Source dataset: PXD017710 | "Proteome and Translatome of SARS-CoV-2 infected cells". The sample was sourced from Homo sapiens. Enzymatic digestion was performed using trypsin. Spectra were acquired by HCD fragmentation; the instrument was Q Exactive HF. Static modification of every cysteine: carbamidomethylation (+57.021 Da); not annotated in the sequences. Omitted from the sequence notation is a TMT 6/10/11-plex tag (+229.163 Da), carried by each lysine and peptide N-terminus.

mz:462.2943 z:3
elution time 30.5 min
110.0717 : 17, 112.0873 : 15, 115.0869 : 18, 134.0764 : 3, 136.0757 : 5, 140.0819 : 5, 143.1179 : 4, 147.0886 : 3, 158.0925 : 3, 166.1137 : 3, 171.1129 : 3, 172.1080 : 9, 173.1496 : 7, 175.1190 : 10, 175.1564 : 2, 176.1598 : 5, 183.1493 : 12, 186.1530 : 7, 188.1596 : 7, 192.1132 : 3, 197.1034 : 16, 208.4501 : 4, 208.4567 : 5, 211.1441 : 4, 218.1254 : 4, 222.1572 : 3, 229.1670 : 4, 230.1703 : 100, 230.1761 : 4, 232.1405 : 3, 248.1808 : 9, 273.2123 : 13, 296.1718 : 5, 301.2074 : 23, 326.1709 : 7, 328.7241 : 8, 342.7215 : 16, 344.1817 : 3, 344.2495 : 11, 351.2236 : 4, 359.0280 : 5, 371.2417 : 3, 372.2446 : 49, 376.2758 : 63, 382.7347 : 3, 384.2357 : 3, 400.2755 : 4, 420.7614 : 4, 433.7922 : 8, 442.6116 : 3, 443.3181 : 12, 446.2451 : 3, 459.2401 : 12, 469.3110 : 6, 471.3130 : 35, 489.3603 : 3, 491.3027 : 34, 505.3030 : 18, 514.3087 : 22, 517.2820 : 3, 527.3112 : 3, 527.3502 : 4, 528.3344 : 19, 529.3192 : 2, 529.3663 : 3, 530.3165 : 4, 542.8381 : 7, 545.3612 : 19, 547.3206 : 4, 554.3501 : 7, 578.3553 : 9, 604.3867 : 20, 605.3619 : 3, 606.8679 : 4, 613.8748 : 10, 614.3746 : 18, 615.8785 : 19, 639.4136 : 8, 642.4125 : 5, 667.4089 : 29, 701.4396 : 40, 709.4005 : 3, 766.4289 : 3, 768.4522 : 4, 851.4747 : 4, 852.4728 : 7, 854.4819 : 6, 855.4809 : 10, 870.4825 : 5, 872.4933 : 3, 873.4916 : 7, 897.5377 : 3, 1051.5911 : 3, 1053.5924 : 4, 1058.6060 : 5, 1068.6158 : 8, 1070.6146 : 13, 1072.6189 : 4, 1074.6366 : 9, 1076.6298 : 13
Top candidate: AAVGRPLDK, high, 99%
Modified residues: only the fixed ones | Elemental formula: C56[13C]8H111N15[15N]2O16 | Precursor mass error: +0.5 ppm | Cleavages seen: 8 of 8 | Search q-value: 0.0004 | Organism: Homo sapiens
Peak labels: 376.28: y(1) | 491.30: y(2) | 604.39: y(3) | 701.44: y(4) | 351.22: y(4)++ | 542.84: y(8)++ | 301.21: b(1) | 372.24: b(2) | 471.31: b(3) | 528.33: b(4) | 342.72: b(5)++ | 505.30: b(8)++ | 420.76: y(5)-NH3++ | 897.54: y(6)-NH3 | 667.41: b(5)-NH3 | 382.73: b(6)-NH3++ | 273.21: a(1) | 344.25: a(2) | 443.32: a(3) | 326.17: PLD internal | 384.24: AVGR internal | 112.09: R-NH3 immonium | 230.17: whole tag